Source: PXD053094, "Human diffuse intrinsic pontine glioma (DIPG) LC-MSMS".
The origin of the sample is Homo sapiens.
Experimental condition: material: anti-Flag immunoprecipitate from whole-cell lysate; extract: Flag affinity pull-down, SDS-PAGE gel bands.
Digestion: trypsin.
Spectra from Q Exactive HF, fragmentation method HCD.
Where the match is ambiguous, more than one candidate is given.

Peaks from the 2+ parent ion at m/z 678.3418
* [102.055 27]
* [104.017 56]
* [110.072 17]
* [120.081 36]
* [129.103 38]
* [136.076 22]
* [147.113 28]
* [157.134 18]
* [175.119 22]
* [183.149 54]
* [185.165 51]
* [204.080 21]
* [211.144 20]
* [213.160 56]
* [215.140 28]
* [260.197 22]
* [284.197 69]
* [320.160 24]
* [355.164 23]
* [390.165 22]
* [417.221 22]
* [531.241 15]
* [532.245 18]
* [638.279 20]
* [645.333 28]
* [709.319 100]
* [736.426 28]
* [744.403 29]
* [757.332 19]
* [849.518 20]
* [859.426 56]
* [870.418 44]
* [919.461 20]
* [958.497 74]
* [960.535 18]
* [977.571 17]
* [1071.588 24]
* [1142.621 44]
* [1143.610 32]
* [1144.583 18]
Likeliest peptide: [+57.0215]-C[+71.0371]M[+15.9949]QLTDFILK (confidence 0.40)
Observed mass: 1354.669 Da
Ion assignments: 120.081 is immonium F, 129.103 is y1-H2O, 147.113 is y1, 204.080 is a1, 260.197 is y2, 736.426 is y6, 849.518 is y7, 960.535 is y8-NH3, 977.571 is y8